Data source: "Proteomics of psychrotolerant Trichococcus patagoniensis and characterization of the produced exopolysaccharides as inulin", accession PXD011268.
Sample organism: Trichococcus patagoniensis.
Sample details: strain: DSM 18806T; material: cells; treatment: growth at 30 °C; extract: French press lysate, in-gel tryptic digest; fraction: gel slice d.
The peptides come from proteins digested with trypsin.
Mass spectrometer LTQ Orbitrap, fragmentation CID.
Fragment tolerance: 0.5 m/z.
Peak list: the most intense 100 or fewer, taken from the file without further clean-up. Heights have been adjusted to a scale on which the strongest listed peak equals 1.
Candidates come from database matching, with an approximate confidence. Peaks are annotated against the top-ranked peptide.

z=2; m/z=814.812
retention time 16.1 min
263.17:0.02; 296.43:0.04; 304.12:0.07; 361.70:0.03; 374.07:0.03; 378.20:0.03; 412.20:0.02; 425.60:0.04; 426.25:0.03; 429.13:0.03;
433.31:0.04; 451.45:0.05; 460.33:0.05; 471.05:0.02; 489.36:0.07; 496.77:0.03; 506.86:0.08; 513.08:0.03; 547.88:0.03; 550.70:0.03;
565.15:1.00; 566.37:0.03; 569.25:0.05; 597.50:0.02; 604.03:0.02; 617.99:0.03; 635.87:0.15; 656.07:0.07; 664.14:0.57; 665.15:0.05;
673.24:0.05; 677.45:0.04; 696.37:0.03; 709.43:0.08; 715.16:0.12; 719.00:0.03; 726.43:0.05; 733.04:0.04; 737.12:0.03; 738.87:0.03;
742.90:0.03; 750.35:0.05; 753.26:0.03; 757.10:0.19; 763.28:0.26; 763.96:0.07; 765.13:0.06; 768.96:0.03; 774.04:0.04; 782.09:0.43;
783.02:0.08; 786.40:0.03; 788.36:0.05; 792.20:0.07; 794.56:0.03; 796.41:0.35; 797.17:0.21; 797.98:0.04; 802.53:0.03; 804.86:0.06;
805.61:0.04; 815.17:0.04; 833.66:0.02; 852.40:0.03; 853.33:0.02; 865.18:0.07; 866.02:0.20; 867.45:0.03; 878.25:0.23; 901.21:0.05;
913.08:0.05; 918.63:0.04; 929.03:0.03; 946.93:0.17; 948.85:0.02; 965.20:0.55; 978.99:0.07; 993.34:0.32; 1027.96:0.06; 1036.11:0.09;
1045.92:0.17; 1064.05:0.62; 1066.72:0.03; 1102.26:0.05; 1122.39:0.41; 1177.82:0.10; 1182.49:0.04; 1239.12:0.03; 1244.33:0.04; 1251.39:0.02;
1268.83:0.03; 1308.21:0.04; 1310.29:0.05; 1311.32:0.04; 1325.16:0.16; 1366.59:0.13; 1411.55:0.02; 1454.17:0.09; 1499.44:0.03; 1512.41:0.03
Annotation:
y2+ +ER	304.12
y4+ +NM(+15.99)	565.15
y5+ +V	664.14
y6+ +V	763.28
y7+ +D	878.25
y8+ +D	993.34
y9+ +E	1122.39
y10+ +E	1251.39
y11+ +D	1366.59
y12++ +M(+15.99)	757.10
b4+	506.86
b5+ +E	635.87
b7+ +DD	866.02
b8+ +V	965.20
b9+ +V	1064.05
b11+ +NM(+15.99)	1325.16
b12+ +E	1454.17
b5-H2O+	617.99
b6-H2O+	733.04
b11-NH3+	1308.21
a9+	1036.11
y5+ isotope	665.15
Peptide candidates: {"DM(+15.99)DEEDDVVNM(+15.99)ER": "near certain"}
PTMs: oxidation on M2 and oxidation on M11
Formula: C61H97N17O31S2
Share of listed intensity explained: 55%
Bonds covered: 11 of 12
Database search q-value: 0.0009
Species: Trichococcus patagoniensis
Stretches of unproven order: N10-M11